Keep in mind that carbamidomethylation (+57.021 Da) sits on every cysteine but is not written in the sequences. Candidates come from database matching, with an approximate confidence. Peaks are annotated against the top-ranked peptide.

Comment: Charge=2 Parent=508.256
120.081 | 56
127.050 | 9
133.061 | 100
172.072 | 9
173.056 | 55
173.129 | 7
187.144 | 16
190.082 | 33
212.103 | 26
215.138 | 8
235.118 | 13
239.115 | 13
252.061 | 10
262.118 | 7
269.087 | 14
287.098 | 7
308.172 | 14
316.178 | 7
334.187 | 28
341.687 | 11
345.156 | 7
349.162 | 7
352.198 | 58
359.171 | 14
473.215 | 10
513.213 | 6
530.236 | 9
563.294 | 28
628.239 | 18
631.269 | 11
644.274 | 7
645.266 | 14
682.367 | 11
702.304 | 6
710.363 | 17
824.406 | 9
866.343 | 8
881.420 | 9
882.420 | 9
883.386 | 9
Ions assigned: 631.269 = y(5), 702.304 = y(6) +A, 173.129 = a(2)
Best match: VTIAPDDER
Posterior probability: 90%
Modified residues: none
Chemical formula: C42H70N12O17
Monoisotopic mass: 1014.4982 Da
Explained intensity: 3%
Bonds covered: 2 of 8
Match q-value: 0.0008
Organism: Escherichia coli
Precursor neutral mass: 1014.497 Da

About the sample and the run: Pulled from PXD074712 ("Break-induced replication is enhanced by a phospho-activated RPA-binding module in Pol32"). The study's record names Escherichia coli and Saccharomyces cerevisiae. Recorded for this sample: material: recombinant Trx-Pol32 RBM (aa 248-264) fusion protein expressed in E. coli; treatment: in vitro kinase reaction with TAP-tagged Cdc7. Cleaved with trypsin. The spectra come from Orbitrap Exploris 480, and fragmentation was by HCD.